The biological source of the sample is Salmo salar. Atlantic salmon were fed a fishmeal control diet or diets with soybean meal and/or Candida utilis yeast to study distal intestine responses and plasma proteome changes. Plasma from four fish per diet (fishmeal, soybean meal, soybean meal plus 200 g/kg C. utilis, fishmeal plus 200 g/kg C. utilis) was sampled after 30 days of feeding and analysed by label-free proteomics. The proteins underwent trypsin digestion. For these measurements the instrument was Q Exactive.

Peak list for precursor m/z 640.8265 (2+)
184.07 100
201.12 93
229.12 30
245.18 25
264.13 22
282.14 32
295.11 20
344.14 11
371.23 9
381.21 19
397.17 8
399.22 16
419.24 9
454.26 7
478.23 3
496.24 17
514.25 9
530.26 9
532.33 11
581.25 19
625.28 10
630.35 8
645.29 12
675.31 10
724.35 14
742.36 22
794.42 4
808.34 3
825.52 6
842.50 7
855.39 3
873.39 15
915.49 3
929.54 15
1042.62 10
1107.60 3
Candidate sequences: {"DLDPTTVMYLL": "secure"}
Modifications: none; Formula: C58H93N11O19S; Theoretical neutral mass: 1279.6370 Da; Precursor error: +1.1 ppm; Bonds covered: 4 of 10
Matched peaks: y2 = 245.18, b2 = 229.12, b3 = 344.14, b7 = 742.36, b6-H2O = 625.28, b7-H2O = 724.35, b8-H2O = 855.39, a2 = 201.12, internal-PTTV = 399.22, internal-PTTVM = 530.26